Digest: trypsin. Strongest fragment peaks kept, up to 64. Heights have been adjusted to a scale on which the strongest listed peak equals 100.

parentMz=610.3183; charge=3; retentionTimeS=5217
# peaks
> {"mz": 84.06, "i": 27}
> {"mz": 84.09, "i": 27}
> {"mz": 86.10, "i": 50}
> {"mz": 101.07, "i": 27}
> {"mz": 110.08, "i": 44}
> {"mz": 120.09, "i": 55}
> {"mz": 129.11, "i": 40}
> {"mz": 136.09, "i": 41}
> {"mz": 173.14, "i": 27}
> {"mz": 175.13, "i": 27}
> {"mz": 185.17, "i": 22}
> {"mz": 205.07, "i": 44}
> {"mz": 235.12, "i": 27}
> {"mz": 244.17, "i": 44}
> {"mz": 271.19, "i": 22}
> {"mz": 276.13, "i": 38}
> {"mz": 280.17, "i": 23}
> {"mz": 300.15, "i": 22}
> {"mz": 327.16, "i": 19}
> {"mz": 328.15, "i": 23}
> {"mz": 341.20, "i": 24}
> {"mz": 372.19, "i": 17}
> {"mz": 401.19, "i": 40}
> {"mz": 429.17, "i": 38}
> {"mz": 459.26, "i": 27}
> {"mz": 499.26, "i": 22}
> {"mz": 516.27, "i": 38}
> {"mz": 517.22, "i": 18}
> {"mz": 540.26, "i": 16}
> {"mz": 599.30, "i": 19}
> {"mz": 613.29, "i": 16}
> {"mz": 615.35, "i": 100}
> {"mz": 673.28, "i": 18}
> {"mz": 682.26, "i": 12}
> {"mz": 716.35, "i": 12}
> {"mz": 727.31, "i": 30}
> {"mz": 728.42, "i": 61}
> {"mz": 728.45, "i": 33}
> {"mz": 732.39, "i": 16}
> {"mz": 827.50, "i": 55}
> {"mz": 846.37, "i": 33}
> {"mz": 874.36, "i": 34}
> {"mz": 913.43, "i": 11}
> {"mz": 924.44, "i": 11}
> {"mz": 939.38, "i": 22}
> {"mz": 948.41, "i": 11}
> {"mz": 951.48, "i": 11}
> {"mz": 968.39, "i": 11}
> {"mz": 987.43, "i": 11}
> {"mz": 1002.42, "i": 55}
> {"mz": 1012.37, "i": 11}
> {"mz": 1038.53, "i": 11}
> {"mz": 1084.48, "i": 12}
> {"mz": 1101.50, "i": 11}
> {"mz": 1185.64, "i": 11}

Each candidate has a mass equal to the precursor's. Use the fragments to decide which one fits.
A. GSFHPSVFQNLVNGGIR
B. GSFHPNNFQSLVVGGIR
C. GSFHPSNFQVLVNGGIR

C, peptide GSFHPSNFQVLVNGGIR.

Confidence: 99%
Annotation: [(516.27, "y5"), (615.35, "y6"), (728.45, "y7"), (827.50, "y8"), (429.17, "b4"), (613.29, "b6"), (727.31, "b7"), (874.36, "b8"), (1002.42, "b9"), (1101.50, "b10"), (136.09, "y2-NH3^2+"), (499.26, "y5-NH3"), (1084.48, "b10-NH3"), (599.30, "b11-NH3^2+"), (401.19, "a4"), (846.37, "a8"), (129.11, "Imm-R")]